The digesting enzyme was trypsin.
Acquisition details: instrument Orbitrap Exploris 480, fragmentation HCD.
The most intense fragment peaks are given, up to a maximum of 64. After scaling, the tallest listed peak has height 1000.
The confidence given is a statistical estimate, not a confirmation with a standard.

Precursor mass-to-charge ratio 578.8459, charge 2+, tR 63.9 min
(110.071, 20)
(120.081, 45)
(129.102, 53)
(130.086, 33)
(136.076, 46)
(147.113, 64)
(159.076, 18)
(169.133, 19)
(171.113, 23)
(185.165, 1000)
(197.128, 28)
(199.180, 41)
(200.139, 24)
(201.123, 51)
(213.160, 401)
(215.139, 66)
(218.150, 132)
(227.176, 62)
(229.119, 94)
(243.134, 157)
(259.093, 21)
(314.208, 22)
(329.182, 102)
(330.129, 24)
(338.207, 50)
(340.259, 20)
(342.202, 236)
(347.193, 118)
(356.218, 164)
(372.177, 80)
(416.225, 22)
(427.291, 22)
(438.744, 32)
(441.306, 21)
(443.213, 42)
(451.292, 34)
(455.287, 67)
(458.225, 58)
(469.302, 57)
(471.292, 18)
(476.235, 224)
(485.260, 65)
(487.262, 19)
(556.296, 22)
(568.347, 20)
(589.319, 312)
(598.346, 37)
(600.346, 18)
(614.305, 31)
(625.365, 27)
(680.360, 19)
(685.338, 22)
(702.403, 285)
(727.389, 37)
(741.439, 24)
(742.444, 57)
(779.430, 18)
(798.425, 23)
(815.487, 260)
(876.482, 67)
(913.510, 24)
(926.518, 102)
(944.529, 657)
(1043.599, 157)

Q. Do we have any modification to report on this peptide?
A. No modifications to list.

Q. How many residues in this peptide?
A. 10 amino acid residues.

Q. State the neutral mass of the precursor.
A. That works out to 1155.677 Da: (m/z − 1.00728) × 2.

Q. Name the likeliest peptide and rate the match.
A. IVELLLEEAK, 99%

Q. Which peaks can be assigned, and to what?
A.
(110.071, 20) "?"
(120.081, 45) "?"
(129.102, 53) "y(1)-H2O"
(130.086, 33) "y(1)-NH3"
(136.076, 46) "?"
(147.113, 64) "y(1)"
(159.076, 18) "?"
(169.133, 19) "?"
(171.113, 23) "?"
(185.165, 1000) "a(2)"
(197.128, 28) "?"
(199.180, 41) "internal LL-CO"
(200.139, 24) "y(2)-H2O"
(201.123, 51) "y(2)-NH3"
(213.160, 401) "b(2)"
(215.139, 66) "internal EL-CO"
(218.150, 132) "y(2)"
(227.176, 62) "internal LL"
(229.119, 94) "internal VE"
(243.134, 157) "internal EL"
(259.093, 21) "internal EE"
(314.208, 22) "a(3)"
(329.182, 102) "y(3)-H2O"
(330.129, 24) "internal EEA"
(338.207, 50) "internal ELL-H2O"
(340.259, 20) "internal LLL"
(342.202, 236) "b(3)"
(347.193, 118) "y(3)"
(356.218, 164) "internal ELL"
(372.177, 80) "internal LEE"
(416.225, 22) "?"
(427.291, 22) "a(4)"
(438.744, 32) "?"
(441.306, 21) "?"
(443.213, 42) "internal LEEA"
(451.292, 34) "?"
(455.287, 67) "b(4)"
(458.225, 58) "y(4)-H2O"
(469.302, 57) "internal ELLL"
(471.292, 18) "?"
(476.235, 224) "y(4)"
(485.260, 65) "internal LLEE"
(487.262, 19) "?"
(556.296, 22) "?"
(568.347, 20) "?"
(589.319, 312) "y(5)"
(598.346, 37) "?"
(600.346, 18) "?"
(614.305, 31) "?"
(625.365, 27) "?"
(680.360, 19) "?"
(685.338, 22) "?"
(702.403, 285) "y(6)"
(727.389, 37) "?"
(741.439, 24) "?"
(742.444, 57) "?"
(779.430, 18) "?"
(798.425, 23) "?"
(815.487, 260) "y(7)"
(876.482, 67) "?"
(913.510, 24) "?"
(926.518, 102) "y(8)-H2O"
(944.529, 657) "y(8)"
(1043.599, 157) "y(9)"